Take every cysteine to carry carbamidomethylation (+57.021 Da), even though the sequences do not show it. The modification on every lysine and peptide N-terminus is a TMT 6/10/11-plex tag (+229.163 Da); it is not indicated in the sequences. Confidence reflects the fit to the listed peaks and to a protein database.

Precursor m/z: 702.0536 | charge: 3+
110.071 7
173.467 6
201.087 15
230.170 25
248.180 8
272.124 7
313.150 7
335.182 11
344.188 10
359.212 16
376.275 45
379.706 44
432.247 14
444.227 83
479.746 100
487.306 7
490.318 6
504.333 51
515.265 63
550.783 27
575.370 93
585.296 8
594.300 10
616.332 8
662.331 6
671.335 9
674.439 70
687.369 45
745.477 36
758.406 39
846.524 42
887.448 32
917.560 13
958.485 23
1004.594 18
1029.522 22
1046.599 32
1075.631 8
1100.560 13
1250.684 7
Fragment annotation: 376.28 -> y1; 504.33 -> y2; 575.37 -> y3; 674.44 -> y4; 745.48 -> y5; 846.52 -> y6; 917.56 -> y7; 1004.59 -> y8; 1075.63 -> y9; 432.25 -> b2; 616.33 -> b4; 687.37 -> b5; 758.41 -> b6; 887.45 -> b7; 958.49 -> b8; 1029.52 -> b9; 1100.56 -> b10; 487.31 -> y2-NH3; 201.09 -> AE internal; 272.12 -> AAE internal; 230.17 -> tag ion
Best hit: MAPSAAEAAASATAVAQK - 99%
PTMs: only the fixed ones; Elemental formula: C84[13C]8H156N22[15N]2O29S; Calculated monoisotopic mass: 2103.1400 Da; Precursor mass error: -0.5 ppm; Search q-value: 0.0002; From protein: Coatomer subunit gamma (CTHT_0012100, G0S125); Organism: Chaetomium thermophilum

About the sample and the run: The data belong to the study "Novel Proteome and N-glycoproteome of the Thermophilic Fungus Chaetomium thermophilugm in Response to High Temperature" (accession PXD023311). This sample is of Thermochaetoides thermophila origin. Recorded for this sample: strain: CGMCC 3.17990; material: mycelium; medium: CCM medium; time: 3 days growth; temperature: 30, 50 and 55 °C mixed in one TMT set; fraction: 9. Protein digestion was performed with trypsin. Instrument: Q Exactive Plus; fragmentation: HCD.